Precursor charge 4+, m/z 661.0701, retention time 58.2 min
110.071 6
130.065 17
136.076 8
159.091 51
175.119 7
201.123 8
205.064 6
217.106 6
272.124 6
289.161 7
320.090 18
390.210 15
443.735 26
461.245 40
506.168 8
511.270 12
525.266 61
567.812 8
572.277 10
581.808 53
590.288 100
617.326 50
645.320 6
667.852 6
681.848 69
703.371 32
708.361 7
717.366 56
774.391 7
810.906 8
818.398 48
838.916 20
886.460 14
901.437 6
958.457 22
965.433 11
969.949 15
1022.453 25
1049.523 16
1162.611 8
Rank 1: HGHRDVLAYLAEAWGM[+15.9949]DIEATNR, probability 0.99
Modifications: oxidation on M16
Formula: C114H173N35O36S
Matched intensity: 91%
Source protein: Ankyrin repeat domain-containing protein 16 (ANKRD16, Q6P6B7)
Protein's organism: Homo sapiens
Order not fixed by the main ion series: H1-A8
Explained peaks:
y1 175.119
y2 289.161
y3 390.210
y4 461.245
y5 590.288
y6 703.371
y7 818.398
y8 965.433
y9 1022.453
b8 886.460
b8^2 443.735
b9 1049.523
b9^2 525.266
b10 1162.611
b10^2 581.808
b11^2 617.326
b12^2 681.848
b13^2 717.366
b15^2 838.916
b17^2 969.949
y5-H2O 572.277
y8-CH4SO 901.437
y9-CH4SO 958.457
b13-H2O^2 708.361
internal GM[+15.9949] 205.064
internal AEA 272.124
internal GM[+15.9949]D 320.090
internal WGM[+15.9949]D 506.168
imm H 110.071
imm Y 136.076
imm W 159.091

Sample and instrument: Sample organism: Homo sapiens. Digested with trypsin. Fragmentation type: HCD.